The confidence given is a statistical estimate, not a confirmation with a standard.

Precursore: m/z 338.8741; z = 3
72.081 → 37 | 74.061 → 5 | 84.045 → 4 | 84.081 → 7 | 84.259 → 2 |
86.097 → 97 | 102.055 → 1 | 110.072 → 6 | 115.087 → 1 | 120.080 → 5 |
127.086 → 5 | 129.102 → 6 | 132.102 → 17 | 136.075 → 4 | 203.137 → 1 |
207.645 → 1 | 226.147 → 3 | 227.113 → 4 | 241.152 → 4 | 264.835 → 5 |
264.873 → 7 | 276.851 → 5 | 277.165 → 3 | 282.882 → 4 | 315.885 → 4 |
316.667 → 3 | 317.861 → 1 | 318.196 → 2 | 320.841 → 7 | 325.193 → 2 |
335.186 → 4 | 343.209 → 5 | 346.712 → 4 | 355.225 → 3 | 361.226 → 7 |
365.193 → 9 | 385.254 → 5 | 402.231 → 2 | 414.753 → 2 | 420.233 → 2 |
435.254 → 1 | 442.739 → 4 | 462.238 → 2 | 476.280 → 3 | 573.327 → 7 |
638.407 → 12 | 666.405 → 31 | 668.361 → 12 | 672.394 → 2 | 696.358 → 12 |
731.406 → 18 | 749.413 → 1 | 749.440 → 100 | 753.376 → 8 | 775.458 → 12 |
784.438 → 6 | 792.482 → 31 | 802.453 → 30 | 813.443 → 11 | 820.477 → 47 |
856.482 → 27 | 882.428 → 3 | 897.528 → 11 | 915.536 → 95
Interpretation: VSRVPTRSL (65%); else VSRTVSRPL (30%)
Peak annotations, taking the likeliest candidate: Imm-L/I (86.097); y8 (915.536); Imm-V (72.081); y1 (132.102); y8-18 (897.528); y5 (573.327); Imm-T (74.061); b3 (343.209); y4 (476.280); y6 (672.394); y7^2 (414.753); b3-18 (325.193)

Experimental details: Sampled organism(s): Homo sapiens. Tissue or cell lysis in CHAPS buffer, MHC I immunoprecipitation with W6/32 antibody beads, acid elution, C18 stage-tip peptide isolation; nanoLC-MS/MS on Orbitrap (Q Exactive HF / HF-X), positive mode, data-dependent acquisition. The sample: extract: MHC class I immunoprecipitated peptides. The peptides were not produced by a protease digestion step.